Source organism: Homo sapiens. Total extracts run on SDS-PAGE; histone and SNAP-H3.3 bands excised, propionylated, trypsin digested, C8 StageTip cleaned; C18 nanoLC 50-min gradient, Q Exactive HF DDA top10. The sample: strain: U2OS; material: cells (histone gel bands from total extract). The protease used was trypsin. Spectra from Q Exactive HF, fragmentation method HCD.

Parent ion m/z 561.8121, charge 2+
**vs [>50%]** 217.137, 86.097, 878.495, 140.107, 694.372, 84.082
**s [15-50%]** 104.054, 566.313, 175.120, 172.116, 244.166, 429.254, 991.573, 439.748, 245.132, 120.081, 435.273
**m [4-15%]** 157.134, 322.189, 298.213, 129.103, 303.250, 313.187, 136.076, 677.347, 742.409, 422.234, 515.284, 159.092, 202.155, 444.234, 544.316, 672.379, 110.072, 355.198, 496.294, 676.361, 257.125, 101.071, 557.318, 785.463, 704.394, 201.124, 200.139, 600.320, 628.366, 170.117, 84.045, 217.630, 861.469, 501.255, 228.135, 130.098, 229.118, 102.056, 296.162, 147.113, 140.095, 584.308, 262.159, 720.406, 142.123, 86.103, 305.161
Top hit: MLK(+56.03)QMLFR
Posterior probability: 0.90
Could also be: n/a
Modifications: propionylation on K3 | Molecular formula: C51H87N13O11S2 | Intensity explained: 60% | Organism: Homo sapiens | Neutral mass: 1121.610 Da | Residues whose order the peaks leave open: none
Ions assigned: imm Q-NH3 = 84.045; imm L/I = 86.097; imm Q = 101.071; imm M = 104.054; imm F = 120.081; y1+ = 175.120; a2+ = 217.137; b2+ = 245.132; int(LK(+56.03)) = 298.213; y2-NH3+ = 305.161; int(K(+56.03)Q) = 313.187; y2+ = 322.189; b3+ = 429.254; y3+ = 435.273; y6++ = 439.748; y7++ = 496.294; b4+ = 557.318; y4+ = 566.313; y5-NH3+ = 677.347; y5+ = 694.372; y6-NH3+ = 861.469; y6+ = 878.495; y7+ = 991.573